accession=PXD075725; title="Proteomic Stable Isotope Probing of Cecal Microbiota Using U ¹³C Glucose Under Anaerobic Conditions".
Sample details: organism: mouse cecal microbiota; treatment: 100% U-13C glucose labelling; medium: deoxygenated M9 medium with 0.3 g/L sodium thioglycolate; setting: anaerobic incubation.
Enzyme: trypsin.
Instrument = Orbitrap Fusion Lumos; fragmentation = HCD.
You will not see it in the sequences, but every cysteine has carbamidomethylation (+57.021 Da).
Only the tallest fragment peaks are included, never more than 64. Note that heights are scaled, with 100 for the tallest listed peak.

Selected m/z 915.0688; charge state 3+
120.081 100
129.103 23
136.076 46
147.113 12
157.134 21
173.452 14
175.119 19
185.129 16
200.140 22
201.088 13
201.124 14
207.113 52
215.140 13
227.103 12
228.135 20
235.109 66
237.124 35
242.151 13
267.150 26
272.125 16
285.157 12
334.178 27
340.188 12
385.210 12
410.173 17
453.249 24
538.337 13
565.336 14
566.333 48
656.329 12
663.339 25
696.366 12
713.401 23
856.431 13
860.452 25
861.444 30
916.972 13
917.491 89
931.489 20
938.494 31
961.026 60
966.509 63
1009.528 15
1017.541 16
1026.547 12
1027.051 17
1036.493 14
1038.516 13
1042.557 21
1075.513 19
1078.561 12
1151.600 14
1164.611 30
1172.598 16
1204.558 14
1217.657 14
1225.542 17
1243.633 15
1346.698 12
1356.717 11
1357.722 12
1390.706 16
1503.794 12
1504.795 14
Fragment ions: F immonium = 120.081, Y immonium = 136.076, y1 = 175.119, a2 = 267.150, b3 = 410.173, y7 = 860.452, y8 = 931.489, y9 = 1078.561
Candidate peptides:
1. FFDIGNDHYYYDDFANDEIITR [60%]